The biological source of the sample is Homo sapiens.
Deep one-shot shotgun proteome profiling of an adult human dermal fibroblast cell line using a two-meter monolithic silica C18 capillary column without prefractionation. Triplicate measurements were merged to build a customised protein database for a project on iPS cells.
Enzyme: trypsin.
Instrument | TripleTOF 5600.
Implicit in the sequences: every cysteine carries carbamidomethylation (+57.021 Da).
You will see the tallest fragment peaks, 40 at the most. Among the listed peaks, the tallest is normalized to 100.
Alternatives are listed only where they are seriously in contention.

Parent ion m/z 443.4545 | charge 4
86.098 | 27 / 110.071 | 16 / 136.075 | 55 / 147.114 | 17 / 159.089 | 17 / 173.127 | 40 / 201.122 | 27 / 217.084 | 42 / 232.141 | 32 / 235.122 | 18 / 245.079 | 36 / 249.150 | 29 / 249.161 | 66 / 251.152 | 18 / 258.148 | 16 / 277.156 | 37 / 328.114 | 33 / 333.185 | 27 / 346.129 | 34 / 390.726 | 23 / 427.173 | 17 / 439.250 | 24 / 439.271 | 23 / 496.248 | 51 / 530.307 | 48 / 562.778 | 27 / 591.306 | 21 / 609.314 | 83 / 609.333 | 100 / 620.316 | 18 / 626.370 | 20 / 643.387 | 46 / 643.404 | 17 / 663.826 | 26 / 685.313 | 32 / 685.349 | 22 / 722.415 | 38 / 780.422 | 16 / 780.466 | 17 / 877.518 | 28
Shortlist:
1) DETVSDCSPHIANIGR, secure, 99%
Modifications: only the fixed ones; Calculated mass: 1769.8003 Da; Error: -6.4 ppm; Intensity explained: 36%; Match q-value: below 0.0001; Organism: Homo sapiens; Observed mass: 1769.789 Da; Residues the ladder does not order: D1-E2, S5-D6, C7-S8, A12-I14, G15-R16
Assigned peaks: 86.098 -> immonium L/I, 110.071 -> immonium H, 217.084 -> a2, 232.141 -> y2, 245.079 -> b2, 328.114 -> b3-H2O, 346.129 -> b3, 390.726 -> y7++, 439.250 -> y8++, 530.307 -> y5, 562.778 -> y10++, 626.370 -> y6-NH3, 643.387 -> y6, 663.826 -> y12++, 877.518 -> y8